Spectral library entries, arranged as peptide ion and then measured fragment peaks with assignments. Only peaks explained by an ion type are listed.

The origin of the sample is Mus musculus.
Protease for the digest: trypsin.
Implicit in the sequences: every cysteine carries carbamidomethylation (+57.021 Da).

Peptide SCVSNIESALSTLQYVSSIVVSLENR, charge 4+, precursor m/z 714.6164
101.071 11.3 "immonium Q"; 102.055 18.9 "immonium E"
136.076 36.9 "immonium Y"; 173.127 10.2 "int. LS-CO"
175.119 20.3 "y1"; 201.123 13.2 "int. LS"
242.148 15.2 "int. LQ"; 248.070 24.9 "b2"
289.161 26.4 "y2"; 347.140 12.4 "b3"
405.213 8.8 "int. LQY"; 418.204 27.3 "y3"
531.287 28.5 "y4"; 618.320 89.7 "y5"
661.301 36.7 "b6"; 717.388 100.0 "y6"
816.462 80.9 "y7"; 859.365 9.8 "b8-H2O"
929.534 17.3 "y8"; 948.409 14.4 "b9"
1016.565 15.7 "y9"; 1103.607 44.8 "y10"
1202.672 15.0 "y11"; 1365.731 14.3 "y12"
Conf.: very high